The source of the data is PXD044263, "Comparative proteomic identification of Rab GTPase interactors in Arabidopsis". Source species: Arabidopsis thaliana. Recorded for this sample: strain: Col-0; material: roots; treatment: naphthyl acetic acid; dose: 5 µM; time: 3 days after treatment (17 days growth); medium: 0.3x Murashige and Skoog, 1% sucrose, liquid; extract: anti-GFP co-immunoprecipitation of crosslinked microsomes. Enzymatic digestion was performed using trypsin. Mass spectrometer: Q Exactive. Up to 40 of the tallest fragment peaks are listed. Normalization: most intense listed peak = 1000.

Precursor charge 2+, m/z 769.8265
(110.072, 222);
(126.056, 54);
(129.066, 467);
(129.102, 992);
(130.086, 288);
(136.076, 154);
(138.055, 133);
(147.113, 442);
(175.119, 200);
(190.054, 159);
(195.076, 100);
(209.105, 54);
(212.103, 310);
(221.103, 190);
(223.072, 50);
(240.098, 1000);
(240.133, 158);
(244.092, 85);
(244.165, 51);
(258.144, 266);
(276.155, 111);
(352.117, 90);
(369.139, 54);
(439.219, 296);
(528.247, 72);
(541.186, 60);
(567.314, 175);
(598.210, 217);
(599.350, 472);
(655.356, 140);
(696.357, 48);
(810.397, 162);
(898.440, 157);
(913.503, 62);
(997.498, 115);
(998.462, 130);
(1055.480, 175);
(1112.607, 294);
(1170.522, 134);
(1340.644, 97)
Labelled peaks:
| m/z | ion |
|---|---|
| 147.11 | y(1) |
| 276.16 | y(2) |
| 439.22 | y(3) |
| 567.31 | y(4) |
| 696.36 | y(5) |
| 810.40 | y(6) |
| 998.46 | y(8) |
| 1055.48 | y(9) |
| 528.25 | y(9)++ |
| 240.10 | b(2) |
| 369.14 | b(3) |
| 541.19 | b(5) |
| 598.21 | b(6) |
| 129.10 | y(1)-H2O |
| 130.09 | y(1)-NH3 |
| 258.14 | y(2)-H2O |
| 223.07 | b(2)-NH3 |
| 352.12 | b(3)-NH3 |
| 212.10 | a(2) |
| 244.09 | int. NE |
| 136.08 | imm. Y |
ID: (-17.03)-QQEDGGMNEKYEK, probability 99%
Modified residues: cyclisation to pyroglutamate on the N-terminus
Chemical formula: C63H95N17O26S
Calculated mass: 1537.6355 Da
Neutral mass: 1537.638 Da